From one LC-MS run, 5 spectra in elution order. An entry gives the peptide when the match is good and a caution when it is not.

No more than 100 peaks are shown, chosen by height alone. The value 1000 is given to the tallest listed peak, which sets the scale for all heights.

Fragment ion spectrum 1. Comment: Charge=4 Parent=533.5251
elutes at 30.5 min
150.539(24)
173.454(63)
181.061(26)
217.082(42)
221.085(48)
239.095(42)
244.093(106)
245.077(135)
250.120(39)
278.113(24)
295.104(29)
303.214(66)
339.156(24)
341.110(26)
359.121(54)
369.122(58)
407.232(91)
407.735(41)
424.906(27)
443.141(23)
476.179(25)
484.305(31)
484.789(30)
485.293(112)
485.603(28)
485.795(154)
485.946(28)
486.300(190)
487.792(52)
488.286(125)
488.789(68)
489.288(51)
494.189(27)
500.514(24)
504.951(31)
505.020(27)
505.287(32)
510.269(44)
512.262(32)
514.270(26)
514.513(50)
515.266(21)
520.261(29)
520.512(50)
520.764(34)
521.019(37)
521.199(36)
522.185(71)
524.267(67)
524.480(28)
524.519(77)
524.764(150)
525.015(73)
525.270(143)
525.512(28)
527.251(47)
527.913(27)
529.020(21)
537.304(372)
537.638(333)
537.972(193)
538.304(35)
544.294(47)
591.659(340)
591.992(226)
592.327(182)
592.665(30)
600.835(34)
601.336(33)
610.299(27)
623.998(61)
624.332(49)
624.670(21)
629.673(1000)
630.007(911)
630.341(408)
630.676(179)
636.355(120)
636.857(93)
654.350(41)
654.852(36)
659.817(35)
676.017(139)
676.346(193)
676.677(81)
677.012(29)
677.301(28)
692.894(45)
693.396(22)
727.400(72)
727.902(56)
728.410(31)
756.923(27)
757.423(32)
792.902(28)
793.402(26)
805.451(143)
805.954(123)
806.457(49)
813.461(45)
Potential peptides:
- DQ[+0.9840]NYPGAIAIHHPNVAEKR (prob. 0.60)
- DQN[+0.9840]YPGAIAIHHPNVAEKR (prob. 0.30)
- DQNYPGAIAIHHPNVAEKR at M+1 (prob. 0.05)
Observed mass: 2130.071 Da
Peaks accounted for (first sequence): 303.214 is y2 | 813.461 is y7 | 407.232 is y7^2 | 544.294 is y9^2 | 600.835 is y10^2 | 636.355 is y11^2 | 692.894 is y12^2 | 485.946 is y13^3 | 756.923 is y14^2 | 504.951 is y14^3 | 805.451 is y15^2 | 537.304 is y15^3 | 591.659 is y16^3 | 629.673 is y17^3 | 245.077 is b2 | 359.121 is b3 | 522.185 is b4 | 659.817 is b12^2 | 610.299 is b17^3 | 341.110 is b3-H2O | 217.082 is a2 | 494.189 is a4 | 529.020 is parent-H2O^4 | 244.093 is Q[+0.9840]N internal | 250.120 is NY-CO internal | 278.113 is NY internal | 407.735 is y7^2 13C | 505.287 is y14^3 13C | 537.638 is y15^3 13C | 537.972 is y15^3 13C2 | 538.304 is y15^3 13C3 | 591.992 is y16^3 13C | 592.327 is y16^3 13C2 | 592.665 is y16^3 13C3 | 601.336 is y10^2 13C | 630.007 is y17^3 13C | 630.341 is y17^3 13C2 | 630.676 is y17^3 13C3 | 636.857 is y11^2 13C | 693.396 is y12^2 13C | 757.423 is y14^2 13C | 805.954 is y15^2 13C | 806.457 is y15^2 13C2

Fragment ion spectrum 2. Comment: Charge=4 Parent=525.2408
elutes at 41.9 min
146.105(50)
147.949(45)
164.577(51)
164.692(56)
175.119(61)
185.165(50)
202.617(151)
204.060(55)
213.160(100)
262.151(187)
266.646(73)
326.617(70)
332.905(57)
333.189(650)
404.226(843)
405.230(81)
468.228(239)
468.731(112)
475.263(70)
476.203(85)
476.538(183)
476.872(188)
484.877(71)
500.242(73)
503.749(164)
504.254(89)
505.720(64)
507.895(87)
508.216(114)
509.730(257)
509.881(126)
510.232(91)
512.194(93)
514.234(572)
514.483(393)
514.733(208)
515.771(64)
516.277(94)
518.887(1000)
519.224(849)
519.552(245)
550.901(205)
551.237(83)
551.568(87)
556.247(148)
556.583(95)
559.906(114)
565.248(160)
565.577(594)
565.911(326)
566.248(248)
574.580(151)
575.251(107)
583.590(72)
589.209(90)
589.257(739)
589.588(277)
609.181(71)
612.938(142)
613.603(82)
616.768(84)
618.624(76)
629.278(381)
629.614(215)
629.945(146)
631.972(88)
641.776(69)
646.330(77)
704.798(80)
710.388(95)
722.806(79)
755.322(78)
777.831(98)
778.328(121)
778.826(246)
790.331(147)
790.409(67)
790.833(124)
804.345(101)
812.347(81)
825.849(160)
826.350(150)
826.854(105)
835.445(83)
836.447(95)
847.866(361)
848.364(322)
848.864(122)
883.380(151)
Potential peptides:
- SDQYGRVFTSWTGGGAAASR, carrying an aluminium ion in place of three protons (+23.958 Da) at an undetermined site (prob. 0.40)
Observed mass: 2096.934 Da
Peaks accounted for: 175.119 is y1 | 262.151 is y2 | 333.189 is y3 | 404.226 is y4 | 202.617 is y4^2 | 475.263 is y5 | 266.646 is y6^2 | 646.330 is y8 | 755.322 is b13^2 | 812.347 is b15^2 | 847.866 is b16^2 | 883.380 is b17^2 | 405.230 is y4 13C | 848.364 is b16^2 13C | 848.864 is b16^2 13C2

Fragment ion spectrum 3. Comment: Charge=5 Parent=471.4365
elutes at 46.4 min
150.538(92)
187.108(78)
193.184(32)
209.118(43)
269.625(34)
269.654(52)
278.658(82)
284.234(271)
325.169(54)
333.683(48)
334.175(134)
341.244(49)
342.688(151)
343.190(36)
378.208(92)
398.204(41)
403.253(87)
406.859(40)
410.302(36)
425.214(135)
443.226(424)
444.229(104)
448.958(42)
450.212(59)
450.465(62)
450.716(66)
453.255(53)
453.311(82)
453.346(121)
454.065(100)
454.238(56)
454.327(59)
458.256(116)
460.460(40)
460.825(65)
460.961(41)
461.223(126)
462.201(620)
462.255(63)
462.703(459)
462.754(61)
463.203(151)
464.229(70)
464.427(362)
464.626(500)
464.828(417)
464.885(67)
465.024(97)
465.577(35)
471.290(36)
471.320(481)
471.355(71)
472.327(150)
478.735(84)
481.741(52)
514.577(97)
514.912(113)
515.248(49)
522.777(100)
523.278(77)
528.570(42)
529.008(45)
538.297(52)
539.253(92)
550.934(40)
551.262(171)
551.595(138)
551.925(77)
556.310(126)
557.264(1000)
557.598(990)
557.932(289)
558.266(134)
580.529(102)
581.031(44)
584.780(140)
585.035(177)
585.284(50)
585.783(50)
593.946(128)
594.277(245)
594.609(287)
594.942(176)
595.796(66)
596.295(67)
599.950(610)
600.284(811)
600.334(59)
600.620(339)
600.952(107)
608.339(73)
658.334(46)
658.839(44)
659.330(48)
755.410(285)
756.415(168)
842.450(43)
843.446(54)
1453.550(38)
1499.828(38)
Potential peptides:
- QISNLQQSISDAEQRGENALK + an aluminium ion in place of three protons (+23.958 Da) (site open) (prob. 0.40)
Observed mass: 2352.146 Da
Peaks accounted for: 458.256 is y8^2 | 522.777 is y9^2 | 514.577 is y14^3 | 557.264 is y15^3 | 599.950 is y16^3 | 443.226 is b4 | 556.310 is b5 | 278.658 is y5-H2O^2 | 425.214 is b4-H2O | 538.297 is b5-H2O | 444.229 is b4 13C | 514.912 is y14^3 13C | 515.248 is y14^3 13C2 | 523.278 is y9^2 13C | 557.598 is y15^3 13C | 557.932 is y15^3 13C2 | 558.266 is y15^3 13C3 | 600.284 is y16^3 13C | 600.620 is y16^3 13C2 | 600.952 is y16^3 13C3

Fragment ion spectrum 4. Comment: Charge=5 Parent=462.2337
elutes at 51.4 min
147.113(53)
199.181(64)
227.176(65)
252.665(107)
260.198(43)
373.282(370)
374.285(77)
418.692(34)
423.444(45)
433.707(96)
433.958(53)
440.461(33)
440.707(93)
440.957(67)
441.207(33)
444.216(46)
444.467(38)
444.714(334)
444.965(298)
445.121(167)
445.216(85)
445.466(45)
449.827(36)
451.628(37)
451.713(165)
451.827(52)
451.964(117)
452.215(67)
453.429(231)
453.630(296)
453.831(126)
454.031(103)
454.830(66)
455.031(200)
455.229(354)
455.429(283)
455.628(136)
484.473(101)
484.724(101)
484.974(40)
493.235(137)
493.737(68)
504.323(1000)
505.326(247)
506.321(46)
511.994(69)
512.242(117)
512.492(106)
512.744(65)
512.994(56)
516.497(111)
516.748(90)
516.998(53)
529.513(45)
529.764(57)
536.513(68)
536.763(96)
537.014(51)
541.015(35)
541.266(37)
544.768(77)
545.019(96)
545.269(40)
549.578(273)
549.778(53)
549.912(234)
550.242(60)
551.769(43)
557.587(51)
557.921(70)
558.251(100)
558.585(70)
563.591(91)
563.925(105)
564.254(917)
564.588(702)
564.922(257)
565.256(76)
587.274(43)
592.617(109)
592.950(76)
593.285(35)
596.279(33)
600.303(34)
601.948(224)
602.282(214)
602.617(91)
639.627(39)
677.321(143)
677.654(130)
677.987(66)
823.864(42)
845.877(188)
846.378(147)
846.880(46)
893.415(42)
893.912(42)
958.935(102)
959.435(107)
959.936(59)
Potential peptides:
- IITHPNFNGNTLDNDIMLIK plus an aluminium ion in place of three protons (+23.958 Da), site not determined (prob. 0.90)
Observed mass: 2306.132 Da
Peaks accounted for: 147.113 is y1 | 260.198 is y2 | 373.282 is y3 | 504.323 is y4 | 252.665 is y4^2 | 493.235 is y8^2 | 549.778 is y9^2 | 600.303 is y10^2 | 227.176 is b2 | 845.877 is b15^2 | 484.724 is y8-NH3^2 | 541.266 is y9-NH3^2 | 677.321 is y12-NH3^2 | 893.415 is b16-H2O^2 | 958.935 is b17-H2O^2 | 199.181 is a2 | 374.285 is y3 13C | 493.737 is y8^2 13C | 505.326 is y4 13C | 846.378 is b15^2 13C | 846.880 is b15^2 13C2 | 893.912 is b16-H2O^2 13C | 959.435 is b17-H2O^2 13C | 959.936 is b17-H2O^2 13C2

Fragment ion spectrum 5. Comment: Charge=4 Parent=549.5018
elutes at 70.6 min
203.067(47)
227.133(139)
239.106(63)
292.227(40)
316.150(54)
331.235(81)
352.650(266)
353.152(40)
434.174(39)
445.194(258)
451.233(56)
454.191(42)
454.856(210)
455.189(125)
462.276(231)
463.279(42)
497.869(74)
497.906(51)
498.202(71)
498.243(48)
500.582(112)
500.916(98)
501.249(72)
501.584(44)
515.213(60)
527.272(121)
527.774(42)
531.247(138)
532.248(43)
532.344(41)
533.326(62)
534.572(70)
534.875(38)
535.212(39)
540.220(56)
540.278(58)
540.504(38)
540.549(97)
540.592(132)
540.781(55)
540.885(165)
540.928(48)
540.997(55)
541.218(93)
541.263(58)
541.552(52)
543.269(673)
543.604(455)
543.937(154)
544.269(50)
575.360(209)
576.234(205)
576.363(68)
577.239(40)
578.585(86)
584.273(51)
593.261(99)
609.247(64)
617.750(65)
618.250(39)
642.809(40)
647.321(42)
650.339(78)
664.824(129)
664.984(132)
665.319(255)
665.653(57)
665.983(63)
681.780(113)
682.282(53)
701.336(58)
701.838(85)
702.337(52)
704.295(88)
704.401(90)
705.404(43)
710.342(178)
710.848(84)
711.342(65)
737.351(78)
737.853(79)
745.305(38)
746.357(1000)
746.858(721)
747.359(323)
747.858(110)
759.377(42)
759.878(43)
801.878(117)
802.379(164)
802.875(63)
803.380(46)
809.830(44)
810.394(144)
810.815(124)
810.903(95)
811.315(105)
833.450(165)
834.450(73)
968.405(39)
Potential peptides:
- SDLEMQYETLQEELMALK plus an aluminium ion in place of three protons (+23.958 Da), site not determined (prob. 0.90)
Observed mass: 2193.978 Da
Peaks accounted for: 331.235 is y3 | 462.276 is y4 | 575.360 is y5 | 704.401 is y6 | 833.450 is y7 | 664.824 is y11^2 | 746.357 is y12^2 | 203.067 is b2 | 316.150 is b3 | 445.194 is b4 | 576.234 is b5 | 704.295 is b6 | 737.351 is y12-H2O^2 | 801.878 is y13-NH3^2 | 463.279 is y4 13C | 576.363 is y5 13C | 577.239 is b5 13C | 705.404 is y6 13C | 737.853 is y12-H2O^2 13C | 746.858 is y12^2 13C | 747.359 is y12^2 13C2 | 747.858 is y12^2 13C3 | 802.379 is y13-NH3^2 13C | 802.875 is y13-NH3^2 13C2 | 803.380 is y13-NH3^2 13C3 | 834.450 is y7 13C

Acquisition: Species: Homo sapiens. The enzyme used for digestion was trypsin. Recorded with CID fragmentation (instrument: Orbitrap Fusion ETD).